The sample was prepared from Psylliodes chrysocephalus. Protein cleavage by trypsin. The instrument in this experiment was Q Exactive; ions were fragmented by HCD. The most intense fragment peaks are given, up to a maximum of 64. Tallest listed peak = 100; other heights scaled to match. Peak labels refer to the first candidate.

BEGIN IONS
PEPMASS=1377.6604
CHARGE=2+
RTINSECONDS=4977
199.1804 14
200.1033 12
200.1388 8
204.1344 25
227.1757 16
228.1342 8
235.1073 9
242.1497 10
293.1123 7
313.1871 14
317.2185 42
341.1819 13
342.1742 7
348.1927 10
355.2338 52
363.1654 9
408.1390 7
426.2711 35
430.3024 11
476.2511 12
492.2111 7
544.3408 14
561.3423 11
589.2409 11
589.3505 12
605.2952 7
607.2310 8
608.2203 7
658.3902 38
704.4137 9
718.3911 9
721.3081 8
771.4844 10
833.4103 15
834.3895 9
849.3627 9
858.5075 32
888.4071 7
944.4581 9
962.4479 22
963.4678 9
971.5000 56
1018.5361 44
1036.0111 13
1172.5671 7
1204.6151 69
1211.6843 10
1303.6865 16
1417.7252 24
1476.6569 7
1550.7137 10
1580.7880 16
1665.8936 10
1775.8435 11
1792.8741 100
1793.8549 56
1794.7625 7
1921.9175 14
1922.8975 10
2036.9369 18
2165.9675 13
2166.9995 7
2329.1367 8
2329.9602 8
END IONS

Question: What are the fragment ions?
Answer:
- 199.1804: a2
- 200.1033: int(QA)
- 200.1388: int(IN-CO)
- 204.1344: y2
- 227.1757: b2
- 228.1342: int(IN)
- 235.1073: int(AY)
- 242.1497: int(LQ)
- 293.1123: int(YE)
- 313.1871: int(LQA)
- 317.2185: y3
- 355.2338: b3
- 363.1654: int(QAY)
- 408.1390: int(YED)
- 426.2711: b4
- 430.3024: y4
- 476.2511: int(LQAY)
- 492.2111: int(QAYE)
- 544.3408: y5
- 658.3902: y6
- 833.4103: b7
- 858.5075: y8
- 962.4479: b8
- 1018.5361: y9
- 1204.6151: y10
- 1303.6865: y11
- 1417.7252: y12
- 1550.7137: b13
- 1580.7880: y13
- 1775.8435: y15-NH3
- 1792.8741: y15
- 1921.9175: y16
- 2036.9369: y17
- 2165.9675: y18

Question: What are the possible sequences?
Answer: {"LLQAYEDEPDYNVWC[+57.0215]SINNILGK": "99%"}